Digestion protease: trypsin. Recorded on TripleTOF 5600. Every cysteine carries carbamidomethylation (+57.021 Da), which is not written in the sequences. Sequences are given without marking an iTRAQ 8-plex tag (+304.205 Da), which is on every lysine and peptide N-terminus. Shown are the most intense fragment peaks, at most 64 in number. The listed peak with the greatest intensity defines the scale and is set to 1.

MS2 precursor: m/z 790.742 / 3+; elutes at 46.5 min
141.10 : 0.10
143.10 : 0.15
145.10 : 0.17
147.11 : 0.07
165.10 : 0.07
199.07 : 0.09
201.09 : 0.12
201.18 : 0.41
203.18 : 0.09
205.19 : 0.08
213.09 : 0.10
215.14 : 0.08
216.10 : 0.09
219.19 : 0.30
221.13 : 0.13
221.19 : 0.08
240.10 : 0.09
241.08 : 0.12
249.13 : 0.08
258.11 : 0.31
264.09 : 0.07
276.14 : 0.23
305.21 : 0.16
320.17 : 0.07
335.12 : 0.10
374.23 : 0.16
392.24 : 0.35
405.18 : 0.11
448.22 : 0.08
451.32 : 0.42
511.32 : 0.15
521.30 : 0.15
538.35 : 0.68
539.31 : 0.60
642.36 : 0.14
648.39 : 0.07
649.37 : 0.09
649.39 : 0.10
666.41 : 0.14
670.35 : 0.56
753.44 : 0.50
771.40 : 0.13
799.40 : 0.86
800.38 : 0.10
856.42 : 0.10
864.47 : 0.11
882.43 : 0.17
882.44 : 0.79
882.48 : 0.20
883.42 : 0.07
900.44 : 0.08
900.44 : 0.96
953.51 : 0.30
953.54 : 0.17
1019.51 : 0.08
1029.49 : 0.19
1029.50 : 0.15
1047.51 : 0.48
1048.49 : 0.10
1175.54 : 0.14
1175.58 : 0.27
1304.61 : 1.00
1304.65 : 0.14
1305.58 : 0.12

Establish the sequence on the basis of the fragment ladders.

Precursor m/z = 790.742, charge = 3+, neutral mass = 2369.204 Da.

Starting from water plus a proton (19.018), the y series reads from the C-terminus:
y1 451.32: +432.30 = K(+304.21)
y2 538.35: +87.03 = S
y3 666.41: +128.06 = Q
y4 753.44: +87.03 = S
y5 882.48: +129.04 = E
Last y ion to whole peptide (MH+): 1487.73 = unidentified residues

b series, N-terminal end first, starting from the mass of a proton (1.007):
b1 392.24: +391.23 = S with the terminal +304.21
b2 539.31: +147.07 = F
b3 670.35: +131.04 = M
b4 799.40: +129.05 = E
b5 900.44: +101.04 = T
b6 1047.51: +147.07 = F
b8 1304.61: +257.10 = possibly A + W, or C(+57.02) + P, or E + Q (order not shown)

Across the two ladders, b 1304.61 to the complement of y 882.48: 184.13 = possibly A + L/I (order not shown)

The steps fix SFMETF[257.10 Da][184.13 Da]ESQSK, where a mass stands for residues that they leave open.

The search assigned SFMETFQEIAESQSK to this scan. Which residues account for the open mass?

QE accounts for the 257.10 gap (calc. 257.101).
IA accounts for the 184.13 gap (calc. 184.121).
Total: 2369.203 Da calculated, 2369.204 Da from the precursor.

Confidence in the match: 99%
Ion assignments: 1304.61 -> b8 | 900.44 -> b5 | 799.40 -> b4 | 882.44 -> b5-18 | 538.35 -> y2 | 539.31 -> b2 | 670.35 -> b3 | 753.44 -> y4 | 1047.51 -> b6 | 451.32 -> y1 | 392.24 -> b1 | 276.14 -> internal FQ | 882.48 -> y5 | 305.21 -> whole tag | 521.30 -> b2-18 | 511.32 -> a2 | 1029.50 -> b6-18 | 642.36 -> a3 | 666.41 -> y3 | 771.40 -> a4 | 201.09 -> internal AE | 864.47 -> y5-18 | 405.18 -> internal FQE | 649.39 -> y3-17 | 216.10 -> internal SQ | 1019.51 -> a6 | 648.39 -> y3-18